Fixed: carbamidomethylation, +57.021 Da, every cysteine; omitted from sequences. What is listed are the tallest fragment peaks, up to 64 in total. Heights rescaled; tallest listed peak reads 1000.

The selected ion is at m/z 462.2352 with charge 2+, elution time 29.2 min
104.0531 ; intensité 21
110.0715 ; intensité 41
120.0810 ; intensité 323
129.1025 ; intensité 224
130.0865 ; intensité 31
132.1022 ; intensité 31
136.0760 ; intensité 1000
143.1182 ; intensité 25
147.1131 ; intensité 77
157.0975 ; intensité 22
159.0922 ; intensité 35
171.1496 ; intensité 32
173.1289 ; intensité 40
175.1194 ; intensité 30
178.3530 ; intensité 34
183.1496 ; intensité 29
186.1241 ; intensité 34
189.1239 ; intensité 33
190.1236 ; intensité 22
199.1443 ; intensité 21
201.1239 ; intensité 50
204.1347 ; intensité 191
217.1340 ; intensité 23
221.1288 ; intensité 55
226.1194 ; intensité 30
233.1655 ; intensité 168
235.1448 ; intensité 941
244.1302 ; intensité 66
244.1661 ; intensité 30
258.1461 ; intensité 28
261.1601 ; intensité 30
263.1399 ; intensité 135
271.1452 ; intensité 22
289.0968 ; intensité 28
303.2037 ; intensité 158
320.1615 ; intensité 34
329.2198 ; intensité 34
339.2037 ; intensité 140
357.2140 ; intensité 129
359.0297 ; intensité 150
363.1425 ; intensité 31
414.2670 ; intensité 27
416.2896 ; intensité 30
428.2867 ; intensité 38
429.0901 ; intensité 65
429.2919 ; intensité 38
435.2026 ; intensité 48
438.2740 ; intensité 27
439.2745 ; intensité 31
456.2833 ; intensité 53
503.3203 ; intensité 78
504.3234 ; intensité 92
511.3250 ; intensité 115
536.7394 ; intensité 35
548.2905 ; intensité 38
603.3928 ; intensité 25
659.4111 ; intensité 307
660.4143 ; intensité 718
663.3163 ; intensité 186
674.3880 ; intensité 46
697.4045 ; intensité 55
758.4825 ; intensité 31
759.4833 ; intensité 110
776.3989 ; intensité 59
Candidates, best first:
1. FLDLCQK (confidence 90%)
Modifications: only the fixed ones; Theoretical neutral mass: 922.4582 Da; Explained intensity: 18%; Bond coverage: 5 of 6; Neutral mass: 922.456 Da
Fragment ions:
104.0531 ; intensité 21 n/a
110.0715 ; intensité 41 n/a
120.0810 ; intensité 323 imm F
129.1025 ; intensité 224 y(1)-H2O+
130.0865 ; intensité 31 y(1)-NH3+
132.1022 ; intensité 31 n/a
136.0760 ; intensité 1000 n/a
143.1182 ; intensité 25 n/a
147.1131 ; intensité 77 y(1)+
157.0975 ; intensité 22 n/a
159.0922 ; intensité 35 n/a
171.1496 ; intensité 32 n/a
173.1289 ; intensité 40 n/a
175.1194 ; intensité 30 n/a
178.3530 ; intensité 34 n/a
183.1496 ; intensité 29 n/a
186.1241 ; intensité 34 n/a
189.1239 ; intensité 33 n/a
190.1236 ; intensité 22 n/a
199.1443 ; intensité 21 n/a
201.1239 ; intensité 50 n/a
204.1347 ; intensité 191 n/a
217.1340 ; intensité 23 n/a
221.1288 ; intensité 55 n/a
226.1194 ; intensité 30 n/a
233.1655 ; intensité 168 a(2)+
235.1448 ; intensité 941 n/a
244.1302 ; intensité 66 n/a
244.1661 ; intensité 30 n/a
258.1461 ; intensité 28 y(2)-NH3+
261.1601 ; intensité 30 b(2)+
263.1399 ; intensité 135 n/a
271.1452 ; intensité 22 n/a
289.0968 ; intensité 28 n/a
303.2037 ; intensité 158 n/a
320.1615 ; intensité 34 n/a
329.2198 ; intensité 34 n/a
339.2037 ; intensité 140 n/a
357.2140 ; intensité 129 n/a
359.0297 ; intensité 150 n/a
363.1425 ; intensité 31 n/a
414.2670 ; intensité 27 n/a
416.2896 ; intensité 30 n/a
428.2867 ; intensité 38 n/a
429.0901 ; intensité 65 n/a
429.2919 ; intensité 38 n/a
435.2026 ; intensité 48 y(3)+
438.2740 ; intensité 27 n/a
439.2745 ; intensité 31 n/a
456.2833 ; intensité 53 n/a
503.3203 ; intensité 78 n/a
504.3234 ; intensité 92 n/a
511.3250 ; intensité 115 n/a
536.7394 ; intensité 35 n/a
548.2905 ; intensité 38 y(4)+
603.3928 ; intensité 25 n/a
659.4111 ; intensité 307 n/a
660.4143 ; intensité 718 n/a
663.3163 ; intensité 186 y(5)+
674.3880 ; intensité 46 n/a
697.4045 ; intensité 55 n/a
758.4825 ; intensité 31 n/a
759.4833 ; intensité 110 n/a
776.3989 ; intensité 59 y(6)+
Probably co-isolated: YVGVSLVGK/2 at m/z 461.27, with y(2)+ 204.1347, b(2)+ 263.1399, y(3)+ 303.2037, b(3)+ 320.1615, y(4)+ 416.2896, y(5)+ 503.3203, y(7)+ 659.4111, y(8)+ 758.4825

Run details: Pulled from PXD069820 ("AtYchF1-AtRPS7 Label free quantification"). Derived from Arabidopsis thaliana. Sample conditions: material: whole seedlings; time: 11 days old. The peptides come from proteins digested with trypsin. The mass spectrometer used was Orbitrap Fusion Lumos, with HCD as the fragmentation method.